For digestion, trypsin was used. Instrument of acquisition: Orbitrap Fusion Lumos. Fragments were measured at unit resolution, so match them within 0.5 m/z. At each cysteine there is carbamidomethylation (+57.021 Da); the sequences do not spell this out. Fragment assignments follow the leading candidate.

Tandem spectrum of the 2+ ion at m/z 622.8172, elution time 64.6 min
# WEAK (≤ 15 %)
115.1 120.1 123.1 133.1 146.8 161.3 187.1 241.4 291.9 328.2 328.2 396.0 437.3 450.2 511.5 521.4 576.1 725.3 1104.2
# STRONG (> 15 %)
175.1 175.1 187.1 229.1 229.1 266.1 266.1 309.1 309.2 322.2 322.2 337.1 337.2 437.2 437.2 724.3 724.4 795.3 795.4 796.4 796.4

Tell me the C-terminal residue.
Arginine, R.

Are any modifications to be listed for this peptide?
Yes. Modification list: cyclisation to pyroglutamate on the N-terminus.

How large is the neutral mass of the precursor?
The expression (m/z − 1.00728) × 2 evaluates to 1243.620 Da.

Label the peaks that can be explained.
- 795.4: y7+
- 266.1: b3+
- 337.2: b4+
- 309.2: a4+
- 437.2: y3+
- 796.4: y7+ 13C
- 724.4: y6+
- 175.1: y1+
- 450.2: b5+
- 521.4: b6+
- 725.3: y6+ 13C

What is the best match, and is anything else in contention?
(-17.03)-QGPAIAATDYVR
Assignment confidence: confident, 99%
Not ruled out: none close

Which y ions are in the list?
y1, y3, y6 and y7.

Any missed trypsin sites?
None present.